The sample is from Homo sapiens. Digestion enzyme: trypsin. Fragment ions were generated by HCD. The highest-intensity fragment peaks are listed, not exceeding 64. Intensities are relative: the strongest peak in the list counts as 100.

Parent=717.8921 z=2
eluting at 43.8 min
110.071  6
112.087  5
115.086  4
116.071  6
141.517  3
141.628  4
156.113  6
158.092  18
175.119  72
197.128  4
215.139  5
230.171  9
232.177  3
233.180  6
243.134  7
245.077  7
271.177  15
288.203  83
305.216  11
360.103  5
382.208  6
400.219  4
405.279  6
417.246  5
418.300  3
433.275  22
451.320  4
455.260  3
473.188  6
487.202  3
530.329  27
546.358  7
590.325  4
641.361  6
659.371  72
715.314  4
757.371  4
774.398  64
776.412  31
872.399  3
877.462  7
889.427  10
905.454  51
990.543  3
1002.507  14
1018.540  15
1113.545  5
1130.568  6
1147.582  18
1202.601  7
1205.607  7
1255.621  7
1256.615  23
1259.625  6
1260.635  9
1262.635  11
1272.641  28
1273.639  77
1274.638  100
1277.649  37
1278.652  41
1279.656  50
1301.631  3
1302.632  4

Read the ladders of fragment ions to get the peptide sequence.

A precursor at m/z 717.8921 with charge 2+ means a neutral mass of 1433.770 Da.

y series (read from the C-terminus; start 19.018, water plus a proton):
y1 175.119: +156.101 = R
y2 288.203: +113.084 = L/I
y3 417.246: +129.043 = E
y4 530.329: +113.083 = L/I
y5 659.371: +129.042 = E
y6 774.398: +115.027 = D
y7 889.427: +115.029 = D
y8 1002.507: +113.080 = L/I
Gap between the last y ion and the whole peptide (MH+): 432.27 = Q with the terminal +304.21

b series from the N-terminal end, starting value H+ (1.007):
b1 433.275: +432.268 = Q with the terminal +304.21
b2 546.358: +113.083 = L/I
b4 776.412: +230.054 = possibly D + D
b5 905.454: +129.042 = E
b6 1018.540: +113.086 = L/I
b7 1147.582: +129.042 = E
From the last b ion to the whole peptide (MH+, less water): 269.18 = a gap that may be L/I + R (this step gives no order)

The sequence assigned to this spectrum is (tmtpro)-QLDDEIELR, and its computed mass is 1433.769 Da. The steps do not tell L from I, so the letters chosen there are not shown by the ladders.

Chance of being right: 0.99
What each peak is:
288.20: y2
659.37: y5
175.12: y1
774.40: y6
905.45: b5
776.41: b4
530.33: y4
433.28: b1
1147.58: b7
158.09: y1-NH3
271.18: y2-NH3
1018.54: b6
1002.51: y8
305.22: cleaved tag
889.43: y7
877.46: a5
245.08: internal DE
243.13: internal EI
546.36: b2
473.19: internal LDDE
641.36: y5-H2O
405.28: a1
360.10: internal DDE
417.25: y3
112.09: immonium R-NH3
215.14: internal EI-CO
757.37: y6-NH3
400.22: y3-NH3
872.40: y7-NH3
487.20: internal DEIE
990.54: a6